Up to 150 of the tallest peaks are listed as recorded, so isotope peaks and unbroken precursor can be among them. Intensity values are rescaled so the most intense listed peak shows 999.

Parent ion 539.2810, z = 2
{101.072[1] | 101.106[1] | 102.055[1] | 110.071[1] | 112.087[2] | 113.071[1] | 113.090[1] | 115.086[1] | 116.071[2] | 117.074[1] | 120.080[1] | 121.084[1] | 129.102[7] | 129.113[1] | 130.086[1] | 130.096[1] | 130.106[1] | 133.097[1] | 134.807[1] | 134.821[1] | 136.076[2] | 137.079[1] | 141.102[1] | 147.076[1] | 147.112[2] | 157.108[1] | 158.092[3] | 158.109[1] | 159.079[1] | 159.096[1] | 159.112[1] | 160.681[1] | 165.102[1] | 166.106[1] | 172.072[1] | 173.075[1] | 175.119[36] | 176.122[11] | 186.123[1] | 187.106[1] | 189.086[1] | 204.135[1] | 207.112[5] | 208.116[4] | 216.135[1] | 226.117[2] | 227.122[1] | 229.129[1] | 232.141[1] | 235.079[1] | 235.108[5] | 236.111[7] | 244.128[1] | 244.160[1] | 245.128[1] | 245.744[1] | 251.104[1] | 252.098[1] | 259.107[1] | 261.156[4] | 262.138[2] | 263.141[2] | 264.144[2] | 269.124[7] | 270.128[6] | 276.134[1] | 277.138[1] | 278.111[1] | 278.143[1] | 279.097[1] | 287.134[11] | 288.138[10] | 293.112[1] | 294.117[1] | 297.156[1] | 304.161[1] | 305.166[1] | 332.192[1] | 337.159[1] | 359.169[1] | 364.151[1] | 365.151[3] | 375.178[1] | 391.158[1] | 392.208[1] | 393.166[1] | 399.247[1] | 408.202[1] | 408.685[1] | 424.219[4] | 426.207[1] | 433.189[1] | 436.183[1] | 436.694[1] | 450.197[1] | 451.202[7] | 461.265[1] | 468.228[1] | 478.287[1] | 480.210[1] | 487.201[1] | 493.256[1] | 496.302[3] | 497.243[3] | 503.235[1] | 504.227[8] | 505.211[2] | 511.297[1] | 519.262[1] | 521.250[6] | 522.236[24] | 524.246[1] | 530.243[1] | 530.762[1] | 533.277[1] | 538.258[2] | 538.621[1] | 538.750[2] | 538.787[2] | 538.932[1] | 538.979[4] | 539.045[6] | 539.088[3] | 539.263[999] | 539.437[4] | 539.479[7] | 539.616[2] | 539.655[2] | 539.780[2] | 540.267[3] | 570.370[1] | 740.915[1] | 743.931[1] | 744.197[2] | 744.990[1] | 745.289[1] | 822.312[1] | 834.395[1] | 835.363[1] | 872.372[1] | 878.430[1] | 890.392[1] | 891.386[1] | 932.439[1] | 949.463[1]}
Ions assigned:
147.11 → y1 +K
261.16 → y2 +N
332.19 → y3 +A
878.43 → y9
949.46 → y10 +A
129.10 → y1-H2O
130.09 → y1-NH3
244.13 → y2-NH3
932.44 → y10-NH3
101.11 → a1
530.76 → parent-NH3++
Peptide call: KAGLSSSDANK (confidence 90%)
Mods: none
Elemental formula: C43H76N14O18
Monoisotopic mass: 1076.5462 Da
Precursor mass error: +1.2 ppm
Matched intensity: 1%
Bonds covered: 5 of 10
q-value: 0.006
From protein: 3-dehydroquinate synthase (aroB, B2URF8)
Organism: Akkermansia muciniphila
Stretches of unproven order: G3-D8

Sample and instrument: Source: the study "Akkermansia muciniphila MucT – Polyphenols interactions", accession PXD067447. Sample from Akkermansia muciniphila ATCC BAA-835. Sample conditions: strain: MucT (ATCC BAA-835); material: cells; medium: basal medium; treatment: vehicle control; time: 21 h. Proteolysis: trypsin. Fragment spectra were generated by HCD and measured on Orbitrap Exploris 480.